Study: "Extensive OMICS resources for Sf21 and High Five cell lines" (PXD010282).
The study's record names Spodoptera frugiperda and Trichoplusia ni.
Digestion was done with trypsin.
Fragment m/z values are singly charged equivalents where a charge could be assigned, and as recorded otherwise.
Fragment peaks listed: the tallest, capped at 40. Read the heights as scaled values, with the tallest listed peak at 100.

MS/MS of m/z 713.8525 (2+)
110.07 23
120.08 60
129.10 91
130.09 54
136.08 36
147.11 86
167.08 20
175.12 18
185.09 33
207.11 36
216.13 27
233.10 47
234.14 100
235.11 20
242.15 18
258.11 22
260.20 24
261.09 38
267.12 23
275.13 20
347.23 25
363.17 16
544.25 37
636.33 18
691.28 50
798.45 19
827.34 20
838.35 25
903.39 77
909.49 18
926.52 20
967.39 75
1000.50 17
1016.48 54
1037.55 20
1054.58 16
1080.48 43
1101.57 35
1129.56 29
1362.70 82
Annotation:
immonium F	120.08
y1-H2O	129.10
y1-NH3	130.09
y1	147.11
y2-H2O	216.13
y2	234.14
y3	347.23
b5	544.25
b6	691.28
b7	838.35
b8-CH4SO	903.39
b8	967.39
b9-CH4SO	1016.48
b9	1080.48
b10-CH4SO	1129.56
Suggested sequence: RGNTDM(ox)FELLSK
Confidence in the match: 99%
Not ruled out: none in contention
Elemental formula: C60H99N17O21S
Calculated mass: 1425.6922 Da
Precursor error: -1.2 ppm
Share of listed intensity explained: 56%
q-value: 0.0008
Stretches of unproven order: R1-D5